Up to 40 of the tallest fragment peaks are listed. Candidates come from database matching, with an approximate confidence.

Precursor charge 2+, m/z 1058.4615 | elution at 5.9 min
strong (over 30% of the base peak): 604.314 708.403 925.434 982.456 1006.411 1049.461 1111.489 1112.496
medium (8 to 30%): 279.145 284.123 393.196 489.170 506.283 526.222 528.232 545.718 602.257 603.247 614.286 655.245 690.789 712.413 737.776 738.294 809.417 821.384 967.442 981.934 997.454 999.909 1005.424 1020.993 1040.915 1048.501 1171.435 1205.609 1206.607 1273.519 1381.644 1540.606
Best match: YGDLNGDGNVNSTDSTLMSR
Match confidence: fairly confident, 90%
Other contenders: nothing close
Intensity explained: 25%
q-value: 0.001
Protein match: Carbohydrate binding family 6 (Cthe_3012, A3DJS9)
Measured neutral mass: 2114.908 Da
Stretches of unproven order: Y1-D7, G8-V10, S12-T16, M18-R20
Marked peaks:
y3	393.196
y4	506.283
b6-H2O	602.257
b6-NH3	603.247
y9	997.454
b10	1005.424
precursor-H2O(2+)	1049.461
y10	1111.489
y10 iso1	1112.496
y13	1381.644

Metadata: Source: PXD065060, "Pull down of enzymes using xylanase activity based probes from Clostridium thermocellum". The sample was sourced from Acetivibrio thermocellus DSM 2360. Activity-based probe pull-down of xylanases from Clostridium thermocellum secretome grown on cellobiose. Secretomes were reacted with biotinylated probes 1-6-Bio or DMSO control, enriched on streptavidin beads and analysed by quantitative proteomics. Protease for the digest: trypsin. Which instrument? timsTOF HT.